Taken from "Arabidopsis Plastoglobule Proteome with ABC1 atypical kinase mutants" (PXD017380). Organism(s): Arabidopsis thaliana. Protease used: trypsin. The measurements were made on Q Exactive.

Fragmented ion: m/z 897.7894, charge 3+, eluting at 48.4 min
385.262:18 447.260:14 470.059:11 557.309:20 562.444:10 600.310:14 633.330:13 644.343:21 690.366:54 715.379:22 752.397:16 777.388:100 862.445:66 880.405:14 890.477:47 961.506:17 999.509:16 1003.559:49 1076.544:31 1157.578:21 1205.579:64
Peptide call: TLQDAAGLTQLSSTVEDVFASGDLPR
Reliability: 90%
Formula: C115H187N31O43
Precursor error: +2.4 ppm
Explained intensity: 48%
Bonds covered: 10 of 25
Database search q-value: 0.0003
Residues whose order the peaks leave open: T1-A6, G7-Q10, L11-V15, G22-D23, L24-R26
Annotation:
385.262 → y3
557.309 → y5
600.310 → b6
644.343 → y6
715.379 → y7
752.397 → b8-H2O
862.445 → y8
961.506 → y9
999.509 → b10
1076.544 → y10
1205.579 → y11